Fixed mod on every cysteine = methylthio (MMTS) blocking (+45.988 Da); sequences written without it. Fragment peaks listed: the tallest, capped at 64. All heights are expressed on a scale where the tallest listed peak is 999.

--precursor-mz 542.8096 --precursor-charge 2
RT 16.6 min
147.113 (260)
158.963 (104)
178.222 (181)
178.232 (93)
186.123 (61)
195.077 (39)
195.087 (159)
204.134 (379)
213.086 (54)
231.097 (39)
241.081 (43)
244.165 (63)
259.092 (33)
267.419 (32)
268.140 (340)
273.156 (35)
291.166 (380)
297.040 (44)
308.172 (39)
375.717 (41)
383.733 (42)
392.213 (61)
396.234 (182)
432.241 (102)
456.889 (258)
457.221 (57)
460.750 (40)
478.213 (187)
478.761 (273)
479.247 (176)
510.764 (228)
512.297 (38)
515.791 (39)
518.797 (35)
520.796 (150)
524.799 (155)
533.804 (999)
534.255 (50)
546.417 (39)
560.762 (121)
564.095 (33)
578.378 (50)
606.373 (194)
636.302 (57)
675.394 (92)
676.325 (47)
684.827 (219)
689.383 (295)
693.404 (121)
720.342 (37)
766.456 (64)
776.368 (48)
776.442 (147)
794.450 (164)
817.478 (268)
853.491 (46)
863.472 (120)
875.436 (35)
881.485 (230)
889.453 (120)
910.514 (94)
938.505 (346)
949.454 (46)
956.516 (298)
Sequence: [Gln->pyro-Glu]-QRKPLSTSGK, probability 0.99
Molecular formula: C46H81N15O15
Error: +0.9 ppm
From protein: Bromodomain-containing protein 3 (Brd3, Q8K2F0)
Protein's organism: Mus musculus
Measured neutral mass: 1083.605 Da
Fragment matches:
* 147.113 = y1
* 186.123 = y2-H2O
* 204.134 = y2
* 268.140 = b2
* 273.156 = y3-H2O
* 291.166 = y3
* 392.213 = y4
* 396.234 = b3
* 432.241 = b8-H2O++
* 460.750 = b9-H2O++
* 479.247 = y5
* 533.804 = parent-H2O++
* 578.378 = a5
* 606.373 = b5
* 675.394 = b6-H2O
* 689.383 = y7
* 693.404 = b6
* 766.456 = a7
* 776.442 = b7-H2O
* 794.450 = b7
* 817.478 = y8
* 853.491 = a8
* 863.472 = b8-H2O
* 881.485 = b8
* 910.514 = a9
* 938.505 = b9

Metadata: Species of origin: Mus musculus. Sample conditions: strain: TSGFP trophoblast stem cell line; material: trophoblast stem cells; genotype: Tbl1x-3xFlag overexpression; treatment: PD0325901; dose: 3 µM; extract: anti-FLAG co-immunoprecipitation of nuclear extract, on-bead digest; method: Orbitrap Fusion Lumos. Enzyme used for proteolysis: trypsin. These are HCD spectra.